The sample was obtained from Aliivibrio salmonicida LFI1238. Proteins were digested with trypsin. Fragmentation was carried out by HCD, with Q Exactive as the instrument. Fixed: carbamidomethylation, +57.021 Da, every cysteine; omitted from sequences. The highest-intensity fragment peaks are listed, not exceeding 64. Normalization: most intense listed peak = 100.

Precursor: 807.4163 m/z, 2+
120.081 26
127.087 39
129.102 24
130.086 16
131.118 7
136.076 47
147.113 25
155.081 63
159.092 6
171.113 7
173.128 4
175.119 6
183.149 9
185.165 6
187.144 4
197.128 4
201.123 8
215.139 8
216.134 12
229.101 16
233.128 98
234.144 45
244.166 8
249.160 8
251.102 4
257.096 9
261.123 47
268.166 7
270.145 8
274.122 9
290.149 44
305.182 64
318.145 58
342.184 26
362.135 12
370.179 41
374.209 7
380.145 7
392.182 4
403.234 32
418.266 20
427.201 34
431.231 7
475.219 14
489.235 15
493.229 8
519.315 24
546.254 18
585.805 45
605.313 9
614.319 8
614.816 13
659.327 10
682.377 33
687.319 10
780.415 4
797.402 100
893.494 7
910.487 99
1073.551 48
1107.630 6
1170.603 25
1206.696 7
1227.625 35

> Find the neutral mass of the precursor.
It is 1612.818 Da, since (m/z − 1.00728) × 2 gives that value.

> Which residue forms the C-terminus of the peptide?
Lysine, K.

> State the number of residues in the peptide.
Peptide length = 14 residues.

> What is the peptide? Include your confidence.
{"CLIGPYLDYTIASK": "secure"}

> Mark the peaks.
147.113 y(1)+ | 234.144 y(2)+ | 305.182 y(3)+ | 418.266 y(4)+ | 519.315 y(5)+ | 682.377 y(6)+ | 797.402 y(7)+ | 910.487 y(8)+ | 1073.551 y(9)+ | 1170.603 y(10)+ | 585.805 y(10)++ | 1227.625 y(11)+ | 614.319 y(11)++ | 274.122 b(2)+ | 129.102 y(1)-H2O+ | 130.086 y(1)-NH3+ | 216.134 y(2)-H2O+ | 605.313 y(11)-H2O++ | 127.087 internal GP-CO | 155.081 internal GP | 171.113 internal IG | 187.144 internal TI-CO | 197.128 internal TI-H2O | 215.139 internal TI | 233.128 internal PY-CO | 261.123 internal PY | 268.166 internal IGP | 318.145 internal GPY | 362.135 internal DYT-H2O | 374.209 internal PYL | 380.145 internal DYT | 392.182 internal YLD | 431.231 internal IGPY | 489.235 internal PYLD | 493.229 internal LDYT | 136.076 Y immonium

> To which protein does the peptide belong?
Membrane protein (VSAL_I0101, B6EP60), residues 119 to 132.